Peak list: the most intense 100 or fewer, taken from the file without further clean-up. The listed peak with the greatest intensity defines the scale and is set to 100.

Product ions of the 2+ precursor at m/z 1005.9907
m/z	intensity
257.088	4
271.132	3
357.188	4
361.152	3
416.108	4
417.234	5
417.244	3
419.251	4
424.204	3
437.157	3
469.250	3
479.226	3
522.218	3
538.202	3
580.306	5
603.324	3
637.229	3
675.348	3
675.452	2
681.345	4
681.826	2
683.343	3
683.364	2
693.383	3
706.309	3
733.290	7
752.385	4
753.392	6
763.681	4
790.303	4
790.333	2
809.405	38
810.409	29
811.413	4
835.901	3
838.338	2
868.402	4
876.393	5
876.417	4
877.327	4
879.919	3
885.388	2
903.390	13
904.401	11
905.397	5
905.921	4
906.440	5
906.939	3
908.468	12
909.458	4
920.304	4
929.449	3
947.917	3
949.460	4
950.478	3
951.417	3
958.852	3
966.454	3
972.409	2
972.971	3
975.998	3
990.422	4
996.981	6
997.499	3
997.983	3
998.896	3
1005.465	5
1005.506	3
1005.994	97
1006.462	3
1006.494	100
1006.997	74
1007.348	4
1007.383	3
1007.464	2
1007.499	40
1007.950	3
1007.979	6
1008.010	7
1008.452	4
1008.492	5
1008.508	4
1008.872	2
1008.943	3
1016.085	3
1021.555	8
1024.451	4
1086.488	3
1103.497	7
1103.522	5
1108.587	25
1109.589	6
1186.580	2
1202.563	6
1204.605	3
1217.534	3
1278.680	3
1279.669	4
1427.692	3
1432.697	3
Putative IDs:
- LSC[Carbamidomethyl]GEWK[Acetyl]SLVGATYIER [0.90]
Chemical formula: C89H139N23O28S
Precursor error: -10.5 ppm
Explained intensity: 64%
Cleavages seen: 12 of 16
Measured neutral mass: 2009.967 Da
Order not shown by the fragments: G4-W6, I15-R17
Annotation: [(357.188, "int WK[Acetyl]"), (361.152, "b3"), (417.244, "y3"), (580.306, "y4"), (681.345, "y5"), (733.290, "b6"), (752.385, "y6"), (809.405, "y7"), (810.409, "y7 iso1"), (811.413, "y7 iso2"), (885.388, "b7-H2O"), (903.390, "b7"), (904.401, "b7 iso1"), (905.397, "b7 iso2"), (905.921, "y15^2"), (908.468, "y8"), (949.460, "y16^2"), (972.409, "b8-H2O"), (990.422, "b8"), (996.981, "prec-H2O^2"), (997.499, "prec-NH3^2"), (1005.994, "prec^2"), (1006.494, "prec^2 iso1"), (1006.997, "prec^2 iso2"), (1021.555, "y9"), (1086.488, "b9-NH3"), (1103.522, "b9"), (1108.587, "y10"), (1109.589, "y10 iso1"), (1202.563, "b10"), (1278.680, "y11")]

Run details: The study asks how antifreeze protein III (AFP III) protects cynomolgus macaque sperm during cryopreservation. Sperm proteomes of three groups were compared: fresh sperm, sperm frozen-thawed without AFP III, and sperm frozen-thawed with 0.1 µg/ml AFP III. Conditions of this sample: organism: Macaca fascicularis; material: sperm. The proteins had been digested by trypsin. Instrument for these spectra: timsTOF Pro.